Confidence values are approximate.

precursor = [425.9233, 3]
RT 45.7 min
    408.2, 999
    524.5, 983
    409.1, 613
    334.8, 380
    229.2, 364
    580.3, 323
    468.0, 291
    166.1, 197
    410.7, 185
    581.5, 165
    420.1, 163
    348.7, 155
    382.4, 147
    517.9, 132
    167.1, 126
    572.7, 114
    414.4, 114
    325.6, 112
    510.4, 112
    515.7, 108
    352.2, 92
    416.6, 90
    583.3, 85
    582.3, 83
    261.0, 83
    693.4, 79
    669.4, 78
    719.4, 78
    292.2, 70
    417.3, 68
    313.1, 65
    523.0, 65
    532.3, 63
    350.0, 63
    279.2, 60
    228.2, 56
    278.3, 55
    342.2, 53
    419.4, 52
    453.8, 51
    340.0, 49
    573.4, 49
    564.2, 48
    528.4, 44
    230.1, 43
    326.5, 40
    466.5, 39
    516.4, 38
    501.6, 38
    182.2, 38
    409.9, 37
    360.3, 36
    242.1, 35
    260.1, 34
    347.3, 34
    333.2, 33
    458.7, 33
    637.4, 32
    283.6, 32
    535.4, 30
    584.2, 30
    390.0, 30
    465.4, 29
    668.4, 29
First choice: LQRNAITHLPL (prob. 99%)
Formula: C57H98N18O15; Precursor mass error: +1.7 ppm; Cleavages seen: 6 of 10; Protein: Carboxypeptidase N subunit 2 (CPN2, P22792); Protein positions: 248-258; Species: Homo sapiens
Fragment matches: {"524.5": "b9(2+)", "229.2": "y2", "580.3": "y5", "468.0": "b8(2+)", "420.1": "parent-H2O(3+)", "348.7": "b6(2+)", "517.9": "y9(2+)", "572.7": "b10(2+) or y10-H2O(2+)", "583.3": "b5", "582.3": "y10(2+)", "693.4": "y6", "342.2": "y3", "242.1": "b2", "347.3": "y6(2+)", "584.2": "b5 M+1"}

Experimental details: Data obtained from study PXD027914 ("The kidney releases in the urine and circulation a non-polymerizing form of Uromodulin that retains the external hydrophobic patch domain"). Organism: Homo sapiens. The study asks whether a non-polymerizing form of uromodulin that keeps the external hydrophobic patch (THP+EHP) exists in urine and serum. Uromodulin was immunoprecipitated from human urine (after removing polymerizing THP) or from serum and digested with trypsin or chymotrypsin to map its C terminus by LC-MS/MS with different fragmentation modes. Recorded for this sample: method: Orbitrap Fusion Lumos, chymotrypsin digest, CID. The digesting enzyme was chymotrypsin. Precursors were fragmented using CID. Expect fragment mass errors of up to 0.5 m/z.